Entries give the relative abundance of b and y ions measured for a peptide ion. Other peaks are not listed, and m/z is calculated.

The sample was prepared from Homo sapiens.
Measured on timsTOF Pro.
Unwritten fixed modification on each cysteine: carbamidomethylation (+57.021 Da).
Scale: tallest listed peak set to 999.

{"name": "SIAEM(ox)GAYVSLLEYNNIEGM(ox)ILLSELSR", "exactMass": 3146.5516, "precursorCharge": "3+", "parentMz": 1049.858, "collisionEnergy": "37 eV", "mz_array": [504.278, 704.394, 802.919, 839.360, 884.451, 930.562, 938.429], "intensity_array": [719, 999, 101, 595, 415, 225, 415], "assignment": ["y4", "y6", "y14^2", "b8", "y15^2", "y8", "b9"]}

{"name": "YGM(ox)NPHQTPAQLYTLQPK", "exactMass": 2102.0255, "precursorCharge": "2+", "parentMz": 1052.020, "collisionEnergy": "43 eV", "mz_array": [368.127, 372.224, 716.282, 844.341, 945.388, 1259.699, 1517.684], "intensity_array": [999, 652, 514, 478, 500, 239, 261], "assignment": ["b3", "y3", "b6", "b7", "b8", "y11", "b13"]}

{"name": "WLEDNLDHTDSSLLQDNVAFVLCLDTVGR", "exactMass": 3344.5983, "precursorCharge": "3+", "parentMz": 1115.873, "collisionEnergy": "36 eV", "mz_array": [820.384, 820.398, 884.413, 933.482, 1084.000, 1124.501, 1179.619, 1250.656, 1639.760], "intensity_array": [601, 275, 521, 782, 195, 999, 210, 72, 166], "assignment": ["b14^2", "y7", "b15^2", "y8", "b19^2", "b9", "y10", "y11", "b14"]}

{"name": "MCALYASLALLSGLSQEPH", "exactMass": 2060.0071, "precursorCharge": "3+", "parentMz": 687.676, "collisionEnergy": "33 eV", "mz_array": [253.130, 476.200, 510.231, 597.263, 710.300, 710.347, 767.368, 797.332, 854.400, 967.484, 981.453], "intensity_array": [613, 999, 982, 445, 185, 545, 621, 394, 797, 638, 730], "assignment": ["y2", "b4", "y4", "y5", "b6", "y6", "y7", "b7", "y8", "y9", "b9"]}

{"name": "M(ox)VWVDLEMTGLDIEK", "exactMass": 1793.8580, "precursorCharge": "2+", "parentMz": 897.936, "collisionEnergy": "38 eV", "mz_array": [247.111, 276.155, 433.190, 504.266, 532.259, 647.286, 674.372, 760.370, 775.420, 889.412, 906.460, 1020.453, 1035.503, 1121.501, 1148.587, 1263.614, 1362.682, 1548.761], "intensity_array": [649, 156, 390, 460, 426, 403, 999, 253, 296, 343, 280, 236, 160, 156, 206, 283, 73, 110], "assignment": ["b2", "y2", "b3", "y4", "b4", "b5", "y6", "b6", "y7", "b7", "y8", "b8", "y9", "b9", "y10", "y11", "y12", "y13"]}

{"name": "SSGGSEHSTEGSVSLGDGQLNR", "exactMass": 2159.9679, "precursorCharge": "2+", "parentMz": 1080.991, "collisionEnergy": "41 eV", "mz_array": [587.326, 642.248, 729.280, 759.374, 830.328, 872.458, 959.370, 1202.492, 1202.612], "intensity_array": [470, 400, 979, 549, 190, 250, 380, 709, 999], "assignment": ["y5", "b7", "b8", "y7", "b9", "y8", "b10", "b13", "y12"]}

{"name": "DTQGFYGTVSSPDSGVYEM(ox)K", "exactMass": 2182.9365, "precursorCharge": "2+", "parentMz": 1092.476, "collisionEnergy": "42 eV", "mz_array": [549.230, 586.254, 685.323, 742.344, 769.315, 870.363, 969.431, 1143.495, 1215.520], "intensity_array": [999, 403, 343, 313, 656, 373, 261, 343, 507], "assignment": ["b5", "y4", "y5", "y6", "b7", "b8", "b9", "b11", "y11"]}

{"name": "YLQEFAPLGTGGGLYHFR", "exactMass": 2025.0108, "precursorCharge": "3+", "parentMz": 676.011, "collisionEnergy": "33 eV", "mz_array": [396.711, 405.213, 504.257, 534.256, 637.836, 673.354, 746.888, 752.361, 811.410, 849.414, 849.437, 906.458, 1007.506, 1064.527, 1177.589], "intensity_array": [999, 400, 528, 300, 266, 290, 304, 257, 447, 281, 114, 224, 528, 333, 266], "assignment": ["y6^2", "b3", "y9^2", "b4", "y12^2", "y13^2", "y14^2", "b6", "y15^2", "b7", "y7", "y8", "y9", "y10", "b11"]}

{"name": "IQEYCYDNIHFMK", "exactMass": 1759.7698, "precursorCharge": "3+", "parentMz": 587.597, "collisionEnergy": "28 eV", "mz_array": [242.150, 278.153, 371.193, 395.207, 425.222, 452.721, 534.253, 534.256, 562.281, 614.268, 668.785, 675.365, 694.286, 695.800, 760.321, 789.408, 824.350, 904.435, 972.377, 1067.498, 1086.420, 1227.529], "intensity_array": [563, 447, 470, 354, 439, 540, 979, 649, 393, 999, 400, 35, 315, 482, 400, 237, 677, 470, 202, 377, 260, 101], "assignment": ["b2", "y2", "b3", "y6^2", "y3", "y7^2", "y8^2", "b4", "y4", "y9^2", "b10^2", "y5", "b5", "y10^2", "y11^2", "y6", "y12^2", "y7", "b7", "y8", "b8", "y9"]}

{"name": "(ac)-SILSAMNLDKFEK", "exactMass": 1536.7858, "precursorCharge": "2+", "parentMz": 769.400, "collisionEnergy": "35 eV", "mz_array": [243.134, 356.218, 423.224, 443.250, 1024.513, 1182.582, 1295.666], "intensity_array": [881, 417, 999, 692, 480, 527, 134], "assignment": ["b2", "b3", "y3", "b4", "y8", "y10", "y11"]}

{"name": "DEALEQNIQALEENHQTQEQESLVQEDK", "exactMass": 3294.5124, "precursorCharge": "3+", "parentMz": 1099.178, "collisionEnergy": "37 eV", "mz_array": [316.114, 391.182, 429.198, 519.241, 558.241, 618.309, 800.342, 818.425, 913.426, 971.443, 1035.964, 1075.527, 1112.522, 1192.054, 1248.596, 1369.647, 1389.147], "intensity_array": [999, 817, 608, 903, 730, 504, 209, 426, 252, 521, 704, 547, 417, 660, 408, 391, 478], "assignment": ["b3", "y3", "b4", "y4", "b5", "y5", "b7", "y7", "b8", "y16^2", "y17^2", "y9", "b10", "y20^2", "y21^2", "y23^2", "b24^2"]}